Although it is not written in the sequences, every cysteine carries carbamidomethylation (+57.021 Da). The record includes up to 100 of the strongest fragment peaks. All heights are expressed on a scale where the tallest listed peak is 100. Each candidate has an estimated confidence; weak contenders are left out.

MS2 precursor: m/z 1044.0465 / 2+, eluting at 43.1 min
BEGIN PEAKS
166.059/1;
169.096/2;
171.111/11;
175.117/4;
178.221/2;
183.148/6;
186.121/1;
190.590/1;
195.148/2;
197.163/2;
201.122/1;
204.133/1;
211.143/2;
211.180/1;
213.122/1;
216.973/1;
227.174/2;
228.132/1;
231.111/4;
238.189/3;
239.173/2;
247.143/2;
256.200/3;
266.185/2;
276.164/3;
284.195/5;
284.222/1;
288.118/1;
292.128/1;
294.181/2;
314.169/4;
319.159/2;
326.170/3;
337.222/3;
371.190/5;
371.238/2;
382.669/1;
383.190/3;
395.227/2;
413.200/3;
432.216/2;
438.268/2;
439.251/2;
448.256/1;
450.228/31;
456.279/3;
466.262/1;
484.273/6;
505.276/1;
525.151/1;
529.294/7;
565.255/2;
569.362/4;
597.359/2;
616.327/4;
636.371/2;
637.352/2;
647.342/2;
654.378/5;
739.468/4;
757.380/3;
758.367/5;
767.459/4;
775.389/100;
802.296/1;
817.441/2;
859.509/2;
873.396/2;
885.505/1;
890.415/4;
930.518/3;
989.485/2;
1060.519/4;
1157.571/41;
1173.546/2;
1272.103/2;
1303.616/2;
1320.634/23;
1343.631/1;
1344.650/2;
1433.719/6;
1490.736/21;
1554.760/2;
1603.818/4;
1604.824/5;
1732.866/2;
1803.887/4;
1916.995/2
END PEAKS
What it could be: {"[Acetyl]-KIAELGIYPAVDPLDSTSR": "fairly high"}
Chemical formula: C93H151N23O31
Calculated mass: 2086.0946 Da
Share of listed intensity explained: 81%
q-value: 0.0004
Protein: ATP synthase subunit beta (atpD, A5FLS1)
Residues: 364-382
Taxon: Flavobacterium johnsoniae
Order not shown by the fragments: P13-L14, S16-S18
Peak identities: y_7 (775.39) | y_11 (1157.57) | y_4 (450.23) | y_12 (1320.63) | y_14 (1490.74) | b_1 (171.11) | y_13 (1433.72) | internal PL-CO (183.15) | b_4 (484.27) | y_7-NH3 (758.37) | y_15 iso1 (1604.82) | internal AELG (371.19) | b_2 (284.20) | b_6 (654.38) | y_8 (890.42) | y_10 (1060.52) | b_7 (767.46) | y_15 (1603.82) | a_5 (569.36) | y_17 (1803.89) | internal IAE (314.17) | a_7 (739.47) | y_1 (175.12) | a_4 (456.28) | internal PAVD (383.19) | y_7-H2O (757.38) | a_2 (256.20) | internal PLDS (413.20) | b_3-H2O (337.22) | b_8 (930.52) | internal DPL (326.17) | b_6-H2O (636.37) | y_4-H2O (432.22) | y_5 (565.26) | y_16 (1732.87) | b_5 (597.36) | b_2-H2O (266.19) | b_6-NH3 (637.35) | y_8-NH3 (873.40) | internal PA (169.10) | internal PL (211.14) | y_9 (989.49) | y_12-NH3 (1303.62) | y_18 (1917.00) | b_4-H2O (466.26)

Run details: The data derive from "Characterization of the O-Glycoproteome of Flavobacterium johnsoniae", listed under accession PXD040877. Material from Flavobacterium johnsoniae UW101 was analysed. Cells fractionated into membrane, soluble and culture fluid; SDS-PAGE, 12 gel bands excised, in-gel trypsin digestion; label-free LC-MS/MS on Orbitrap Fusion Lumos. Experimental condition: strain: UW101; material: soluble fraction; extract: SDS-PAGE gel bands, trypsin digest. Digestion protease: trypsin. Spectra from Orbitrap Fusion Lumos.